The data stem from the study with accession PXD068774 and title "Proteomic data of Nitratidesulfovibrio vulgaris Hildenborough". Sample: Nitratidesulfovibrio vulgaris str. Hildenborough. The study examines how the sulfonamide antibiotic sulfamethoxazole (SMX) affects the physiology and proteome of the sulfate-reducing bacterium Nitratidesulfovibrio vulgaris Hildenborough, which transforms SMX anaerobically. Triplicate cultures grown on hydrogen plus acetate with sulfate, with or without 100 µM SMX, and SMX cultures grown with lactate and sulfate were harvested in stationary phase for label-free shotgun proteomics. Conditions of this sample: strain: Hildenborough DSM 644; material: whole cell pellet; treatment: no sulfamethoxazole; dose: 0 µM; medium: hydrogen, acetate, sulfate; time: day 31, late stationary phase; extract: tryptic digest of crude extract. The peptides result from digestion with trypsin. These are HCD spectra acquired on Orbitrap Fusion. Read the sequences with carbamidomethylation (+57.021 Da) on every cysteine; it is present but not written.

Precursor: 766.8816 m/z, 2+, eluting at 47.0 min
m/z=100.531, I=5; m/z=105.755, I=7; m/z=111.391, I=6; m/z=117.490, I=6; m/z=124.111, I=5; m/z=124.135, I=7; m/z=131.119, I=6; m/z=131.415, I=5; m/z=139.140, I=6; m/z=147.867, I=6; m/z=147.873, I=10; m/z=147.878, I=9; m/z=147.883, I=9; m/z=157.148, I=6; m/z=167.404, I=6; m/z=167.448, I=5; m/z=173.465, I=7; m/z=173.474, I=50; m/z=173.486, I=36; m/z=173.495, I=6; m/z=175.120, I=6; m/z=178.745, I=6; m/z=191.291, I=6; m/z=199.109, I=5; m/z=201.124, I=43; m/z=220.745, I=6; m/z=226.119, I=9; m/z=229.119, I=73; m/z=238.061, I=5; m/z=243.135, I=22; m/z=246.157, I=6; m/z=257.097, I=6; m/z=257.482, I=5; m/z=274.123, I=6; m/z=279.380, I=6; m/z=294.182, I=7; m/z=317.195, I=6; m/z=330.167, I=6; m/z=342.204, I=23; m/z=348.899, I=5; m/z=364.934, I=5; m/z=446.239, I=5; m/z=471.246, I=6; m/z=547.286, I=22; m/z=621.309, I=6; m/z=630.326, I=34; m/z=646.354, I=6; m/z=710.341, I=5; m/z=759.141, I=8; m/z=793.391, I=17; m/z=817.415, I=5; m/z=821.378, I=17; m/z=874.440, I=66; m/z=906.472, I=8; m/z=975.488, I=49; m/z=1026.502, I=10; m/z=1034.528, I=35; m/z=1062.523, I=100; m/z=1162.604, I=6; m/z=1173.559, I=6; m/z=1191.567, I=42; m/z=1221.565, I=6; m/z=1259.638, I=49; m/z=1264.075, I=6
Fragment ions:
* 175.120 = y1
* 201.124 = a2
* 229.119 = b2
* 243.135 = internal LE
* 246.157 = y2
* 317.195 = y3
* 330.167 = internal LES
* 342.204 = b3
* 446.239 = y4
* 471.246 = b4
* 547.286 = y5
* 646.354 = y6
* 817.415 = y8
* 874.440 = y9
* 975.488 = y10
* 1062.523 = y11
* 1173.559 = y12-H2O
* 1191.567 = y12
Putative peptide: DLLESTGGNVTEAAR
P(correct): 99%
Modified residues: none
Intensity explained: 50%
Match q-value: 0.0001
Protein match: Sigma-54 dependent transcriptional regulator/response regulator (DVU_0946, Q72DI3)
Protein positions: 434-448
Organism: Nitratidesulfovibrio vulgaris
Precursor neutral mass: 1531.749 Da
Order taken from the database: D1-L2, G8-N9